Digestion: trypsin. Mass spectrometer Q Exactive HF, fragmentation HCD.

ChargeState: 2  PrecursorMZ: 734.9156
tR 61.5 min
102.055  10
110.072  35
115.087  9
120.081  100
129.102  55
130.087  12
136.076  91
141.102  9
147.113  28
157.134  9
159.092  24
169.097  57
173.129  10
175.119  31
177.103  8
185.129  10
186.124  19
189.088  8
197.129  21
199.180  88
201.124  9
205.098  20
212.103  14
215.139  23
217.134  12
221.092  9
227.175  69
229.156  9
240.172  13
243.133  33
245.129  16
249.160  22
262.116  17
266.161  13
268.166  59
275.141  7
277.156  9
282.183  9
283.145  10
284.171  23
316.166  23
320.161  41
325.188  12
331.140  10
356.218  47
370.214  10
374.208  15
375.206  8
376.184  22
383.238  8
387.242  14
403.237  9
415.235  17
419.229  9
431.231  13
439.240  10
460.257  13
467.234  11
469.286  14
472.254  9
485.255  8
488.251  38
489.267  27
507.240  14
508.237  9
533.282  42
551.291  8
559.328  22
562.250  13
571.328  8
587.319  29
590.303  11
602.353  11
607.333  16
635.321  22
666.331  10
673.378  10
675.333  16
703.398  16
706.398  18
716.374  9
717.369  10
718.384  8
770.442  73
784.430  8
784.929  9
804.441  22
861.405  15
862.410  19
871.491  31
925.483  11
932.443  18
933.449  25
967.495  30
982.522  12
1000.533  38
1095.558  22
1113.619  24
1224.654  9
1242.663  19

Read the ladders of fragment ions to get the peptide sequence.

Given a precursor m/z of 734.9156 and a charge of 2+, the neutral mass equals 1467.817 Da.

y series, reading in from the C-terminus, initial value water plus a proton (19.018):
y1 147.113: +128.095 = K
y3 376.184: +229.071 = tentatively D + N, order unknown
y4 489.267: +113.083 = L/I
y5 602.353: +113.086 = L/I
y7 770.442: +168.089 = tentatively A + P, order unknown
y8 871.491: +101.049 = T
y9 1000.533: +129.042 = E
y10 1113.619: +113.086 = L/I
y11 1242.663: +129.044 = E
MH+ minus the last y ion: 226.16 = tentatively L/I + L/I

b series (read from the N-terminus; start 1.007, a proton):
b2 227.175: +226.168 = tentatively L/I + L/I
b3 356.218: +129.043 = E

From these steps alone: [226.168 Da]ELET[168.089 Da]LL[229.071 Da]K. Mass does not tell L from I, so L stands for either.

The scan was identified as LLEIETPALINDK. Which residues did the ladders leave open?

- LL: calculated 226.168, observed 226.168
- PA: calculated 168.090, observed 168.089
- ND: calculated 229.070, observed 229.071
Calculated mass 1467.818 Da; observed 1467.817 Da.

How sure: 0.99
Annotation: 147.11 is y1, 376.18 is y3, 489.27 is y4, 602.35 is y5, 770.44 is y7, 871.49 is y8, 1000.53 is y9, 1113.62 is y10, 1242.66 is y11, 227.18 is b2, 356.22 is b3, 129.10 is y1-H2O, 130.09 is y1-NH3, 982.52 is y9-H2O, 1224.65 is y11-H2O, 199.18 is a2, 282.18 is internal PAL, 102.06 is Imm-E
Probable second peptide in the scan: GGFIQYTGIPNFR (2+, m/z 735.38): 175.12 is y1, 375.21 is b4, 533.28 is y4, 666.33 is b6, 804.44 is y7, 967.50 is y8, 1095.56 is y9